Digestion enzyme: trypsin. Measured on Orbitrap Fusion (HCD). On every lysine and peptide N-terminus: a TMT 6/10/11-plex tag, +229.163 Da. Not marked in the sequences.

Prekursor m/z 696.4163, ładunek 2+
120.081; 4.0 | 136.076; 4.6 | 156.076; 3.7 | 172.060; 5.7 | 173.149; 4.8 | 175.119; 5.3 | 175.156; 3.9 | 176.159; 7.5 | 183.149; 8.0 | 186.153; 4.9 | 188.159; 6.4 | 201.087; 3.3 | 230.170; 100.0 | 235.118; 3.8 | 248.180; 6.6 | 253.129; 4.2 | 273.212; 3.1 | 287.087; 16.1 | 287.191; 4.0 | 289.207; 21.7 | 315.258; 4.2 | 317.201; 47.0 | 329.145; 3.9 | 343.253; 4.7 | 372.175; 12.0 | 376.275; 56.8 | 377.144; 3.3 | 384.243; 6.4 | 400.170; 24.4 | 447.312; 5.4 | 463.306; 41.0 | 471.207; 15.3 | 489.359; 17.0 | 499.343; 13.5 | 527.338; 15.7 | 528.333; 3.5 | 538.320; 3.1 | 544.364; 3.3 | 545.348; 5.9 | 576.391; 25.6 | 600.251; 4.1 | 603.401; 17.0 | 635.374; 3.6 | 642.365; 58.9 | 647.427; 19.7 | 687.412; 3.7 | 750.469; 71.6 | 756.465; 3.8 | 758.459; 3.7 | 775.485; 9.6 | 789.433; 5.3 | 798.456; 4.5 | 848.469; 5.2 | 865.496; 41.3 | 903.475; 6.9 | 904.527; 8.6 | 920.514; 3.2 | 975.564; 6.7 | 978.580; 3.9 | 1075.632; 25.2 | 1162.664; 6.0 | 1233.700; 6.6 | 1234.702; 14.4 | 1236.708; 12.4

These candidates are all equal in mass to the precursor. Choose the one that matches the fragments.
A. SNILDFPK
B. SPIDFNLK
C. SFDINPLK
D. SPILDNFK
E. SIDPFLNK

Choose B, SPIDFNLK. Number of matched b and y ions: 4 for A, 13 for B, 6 for C, 7 for D and 8 for E.

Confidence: 99%
Assignments:
120.08: imm(F)
230.17: intact tag
289.21: a1
317.20: b1
376.28: y1
377.14: DFN internal
489.36: y2
499.34: a3
527.34: b3
538.32: y7(2+)
603.40: y3
642.37: b4
687.41: p-H2O(2+)
750.47: y4
789.43: b5
848.47: y5-NH3
865.50: y5
903.48: b6
978.58: y6
1075.63: y7